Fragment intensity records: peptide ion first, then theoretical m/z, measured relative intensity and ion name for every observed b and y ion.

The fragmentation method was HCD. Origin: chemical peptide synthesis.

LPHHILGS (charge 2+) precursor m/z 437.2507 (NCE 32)
#1 106.0499;26 <y1>
#2 163.0713;37 <y2>
#3 211.1441;8 <b2>
#4 243.1346;8 <b4^2>
#5 276.1554;6 <y3>
#6 299.6766;18 <b5^2>
#7 348.2030;9 <b3>
#8 356.2187;3 <b6^2>
#9 380.7086;29 <y7^2>
#10 384.7294;4 <b7^2>
#11 485.2619;100 <b4>
#12 526.2984;13 <y5>
#13 598.3460;54 <b5>
#14 663.3573;17 <y6>
#15 711.4301;5 <b6>
#16 760.4100;16 <y7>

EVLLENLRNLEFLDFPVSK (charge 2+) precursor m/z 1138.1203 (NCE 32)
#1 147.1128;4 <y1>
#2 229.1183;19 <b2>
#3 234.1448;56 <y2>
#4 333.2133;4 <y3>
#5 342.2024;18 <b3>
#6 430.2660;100 <y4>
#7 577.3344;70 <y5>
#8 662.3670;10 <b11^2>
#9 692.3614;13 <y6>
#10 849.9567;13 <b14^2>
#11 952.5139;6 <y8>
#12 967.5571;4 <b8>
#13 1081.6000;7 <b9>
#14 1194.6841;6 <b10>
#15 1323.7267;30 <b11>
#16 1470.7952;16 <b12>
#17 1583.8792;6 <b13>
#18 1698.9061;86 <b14>
#19 1845.9745;34 <b15>

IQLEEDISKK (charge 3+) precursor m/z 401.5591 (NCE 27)
#1 147.1128;21 <y1>
#2 238.1656;13 <y4^2>
#3 242.1499;60 <b2>
#4 275.2078;11 <y2>
#5 295.6790;6 <y5^2>
#6 355.2340;8 <b3>
#7 360.2003;6 <y6^2>
#8 362.2398;56 <y3>
#9 424.7216;18 <y7^2>
#10 475.3239;29 <y4>
#11 481.2637;100 <y8^2>
#12 484.2766;8 <b4>
#13 545.2930;24 <y9^2>
#14 590.3508;29 <y5>
#15 613.3192;3 <b5>
#16 719.3934;69 <y6>
#17 728.3461;8 <b6>
#18 848.4360;58 <y7>
#19 961.5201;5 <y8>

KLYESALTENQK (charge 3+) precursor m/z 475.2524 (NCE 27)
#1 147.1128;7 <y1>
#2 242.1863;2 <b2>
#3 275.1714;4 <y2>
#4 310.1559;13 <y5^2>
#5 311.1658;2 <b5^2>
#6 366.6980;9 <y6^2>
#7 389.2143;16 <y3>
#8 405.2496;2 <b3>
#9 453.7502;4 <b8^2>
#10 518.2569;27 <y4>
#11 534.2922;7 <b4>
#12 575.2930;3 <b10^2>
#13 619.3046;100 <y5>
#14 621.3243;18 <b5>
#15 639.3223;2 <b11^2>
#16 692.3614;73 <b6>
#17 732.3887;22 <y6>
#18 803.4258;2 <y7>
#19 805.4454;13 <b7>